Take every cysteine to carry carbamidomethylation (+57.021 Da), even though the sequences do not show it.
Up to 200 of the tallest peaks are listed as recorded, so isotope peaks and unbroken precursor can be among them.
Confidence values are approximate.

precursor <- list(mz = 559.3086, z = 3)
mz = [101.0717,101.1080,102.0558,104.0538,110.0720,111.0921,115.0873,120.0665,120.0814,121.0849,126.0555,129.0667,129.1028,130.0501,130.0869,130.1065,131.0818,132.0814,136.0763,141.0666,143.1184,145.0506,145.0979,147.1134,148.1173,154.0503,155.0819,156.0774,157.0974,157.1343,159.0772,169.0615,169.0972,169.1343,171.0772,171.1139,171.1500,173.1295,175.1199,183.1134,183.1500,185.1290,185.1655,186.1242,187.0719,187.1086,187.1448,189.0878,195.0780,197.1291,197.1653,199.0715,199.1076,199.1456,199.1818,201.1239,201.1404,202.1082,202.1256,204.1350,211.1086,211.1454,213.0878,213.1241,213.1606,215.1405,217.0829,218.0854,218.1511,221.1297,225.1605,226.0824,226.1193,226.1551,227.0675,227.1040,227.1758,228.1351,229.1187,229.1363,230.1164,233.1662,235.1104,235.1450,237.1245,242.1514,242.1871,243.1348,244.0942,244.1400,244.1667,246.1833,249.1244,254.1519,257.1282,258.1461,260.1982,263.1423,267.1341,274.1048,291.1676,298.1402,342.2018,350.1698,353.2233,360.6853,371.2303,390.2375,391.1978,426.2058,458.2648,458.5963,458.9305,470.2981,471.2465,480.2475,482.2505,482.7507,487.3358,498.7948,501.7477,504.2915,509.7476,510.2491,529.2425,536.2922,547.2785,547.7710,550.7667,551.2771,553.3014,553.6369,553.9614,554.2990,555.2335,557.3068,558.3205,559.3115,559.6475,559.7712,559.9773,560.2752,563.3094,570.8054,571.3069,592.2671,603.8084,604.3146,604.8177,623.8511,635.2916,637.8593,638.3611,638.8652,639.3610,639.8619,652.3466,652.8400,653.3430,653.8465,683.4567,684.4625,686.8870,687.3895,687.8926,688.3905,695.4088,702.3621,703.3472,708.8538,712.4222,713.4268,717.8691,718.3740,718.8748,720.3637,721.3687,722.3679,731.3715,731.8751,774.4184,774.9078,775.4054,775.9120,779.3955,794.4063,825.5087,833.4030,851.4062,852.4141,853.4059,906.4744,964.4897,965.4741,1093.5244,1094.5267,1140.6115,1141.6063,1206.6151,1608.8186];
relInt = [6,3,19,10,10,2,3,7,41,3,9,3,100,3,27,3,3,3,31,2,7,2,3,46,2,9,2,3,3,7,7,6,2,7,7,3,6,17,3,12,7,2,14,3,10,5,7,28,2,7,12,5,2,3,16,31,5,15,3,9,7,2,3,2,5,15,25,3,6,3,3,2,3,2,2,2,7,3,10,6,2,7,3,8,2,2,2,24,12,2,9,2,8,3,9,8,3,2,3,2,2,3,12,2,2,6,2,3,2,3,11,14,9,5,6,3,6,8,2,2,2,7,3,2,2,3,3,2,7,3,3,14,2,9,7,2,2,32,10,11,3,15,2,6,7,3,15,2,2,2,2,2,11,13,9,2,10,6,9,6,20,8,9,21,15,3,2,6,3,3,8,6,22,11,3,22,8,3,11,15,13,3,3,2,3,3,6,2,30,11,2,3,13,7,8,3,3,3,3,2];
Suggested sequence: KIEVIEIMTDRGSGK
Confidence: 0.99
Close rivals: n/a
Modifications: none | Neutral mass: 1674.904 Da
Ion assignments:
* 129.1028 = y(1)-H2O
* 147.1134 = y(1)
* 559.3115 = precursor+++
* 851.4062 = y(8)
* 130.0869 = y(1)-NH3
* 720.3637 = y(7)
* 717.8691 = y(13)++
* 102.0558 = Imm-E
* 603.8084 = y(11)++
* 553.6369 = precursor-NH3+++
* 964.4897 = y(9)
* 774.4184 = y(14)++
* 342.2018 = int(IEV)
* 718.3740 = y(13)++ isotope
* 852.4141 = y(8) isotope
* 104.0538 = Imm-M
* 559.6475 = precursor+++ isotope
* 204.1350 = y(2)
* 1093.5244 = y(10)
* 721.3687 = y(7) isotope
* 712.4222 = b(6)
* 482.7507 = y(9)++
* 504.2915 = y(5)
* 713.4268 = b(6) isotope
* 360.6853 = y(7)++
* 825.5087 = b(7)
* 471.2465 = int(EVIE)
* 702.3621 = y(7)-H2O
* 470.2981 = b(4)
* 187.1086 = y(2)-NH3
* 1206.6151 = y(11)
* 225.1605 = b(2)-NH3
* 426.2058 = y(8)++
* 708.8538 = y(13)-H2O++
* 722.3679 = y(7) 2nd isotope
* 1094.5267 = y(10) isotope
* 559.9773 = precursor+++ 2nd isotope
* 703.3472 = y(7)-NH3
* 718.8748 = y(13)++ 2nd isotope
* 101.1080 = a(1)
* 186.1242 = y(2)-H2O
* 130.1065 = y(1)-H2O isotope
* 553.3014 = precursor-H2O+++
* 353.2233 = b(3)-H2O
* 833.4030 = y(8)-H2O
* 291.1676 = y(3)
* 242.1871 = b(2)
* 604.3146 = y(11)++ isotope
* 148.1173 = y(1) isotope
* 371.2303 = b(3)
* 604.8177 = y(11)++ 2nd isotope

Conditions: Sample origin: Homo sapiens. Sample conditions: method: Q Exactive, LC-MS/MS. Fragmentation was done with HCD.